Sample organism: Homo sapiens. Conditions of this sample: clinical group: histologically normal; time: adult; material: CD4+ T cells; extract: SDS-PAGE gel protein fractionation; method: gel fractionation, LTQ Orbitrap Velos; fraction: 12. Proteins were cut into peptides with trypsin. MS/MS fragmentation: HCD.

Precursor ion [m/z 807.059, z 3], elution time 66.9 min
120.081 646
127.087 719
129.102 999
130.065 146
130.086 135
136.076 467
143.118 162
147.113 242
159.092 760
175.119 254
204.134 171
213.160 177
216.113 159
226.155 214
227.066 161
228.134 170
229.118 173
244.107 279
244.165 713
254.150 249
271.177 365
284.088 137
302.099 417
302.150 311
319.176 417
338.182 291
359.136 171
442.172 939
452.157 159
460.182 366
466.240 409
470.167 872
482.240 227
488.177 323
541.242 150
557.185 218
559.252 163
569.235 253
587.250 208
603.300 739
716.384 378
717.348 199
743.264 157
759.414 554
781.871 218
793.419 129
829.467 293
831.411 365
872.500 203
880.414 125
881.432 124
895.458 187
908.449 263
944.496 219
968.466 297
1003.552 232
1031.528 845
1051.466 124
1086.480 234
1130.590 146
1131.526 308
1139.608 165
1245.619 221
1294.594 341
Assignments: imm Y 136.076 | imm W 159.092 | y1 175.119 | int GW-28 216.113 | b2-18 227.066 | int VE 229.118 | int GW 244.107 | int VK[Carbamyl] 271.177 | b3-18 284.088 | b3 302.099 | y4^2+ 302.150 | y2 338.182 | int DGW 359.136 | a4 460.182 | y3 466.240 | b4-18 470.167 | b4 488.177 | a5 559.252 | b5-18 569.235 | b5 587.250 | y4 603.300 | y5 716.384 | y12^2+ 717.348 | y13^2+ 781.871 | y6 829.467 | y14^2+ 831.411 | y15-17^2+ 908.449 | y7 944.496 | y8 1031.528 | y9 1130.590 | y10 1245.619
Top candidate: EDGWVK[Carbamyl]VESTDVSDLLHQYR
How sure: 0.98
Elemental formula: C105H159N29O37
Monoisotopic mass: 2418.1452 Da
Matched intensity: 51%
Cleavages seen: 16 of 19
Protein match: Proteasome subunit beta type-8 (PSMB8, P28062)
Protein positions: 253-272
Species: Homo sapiens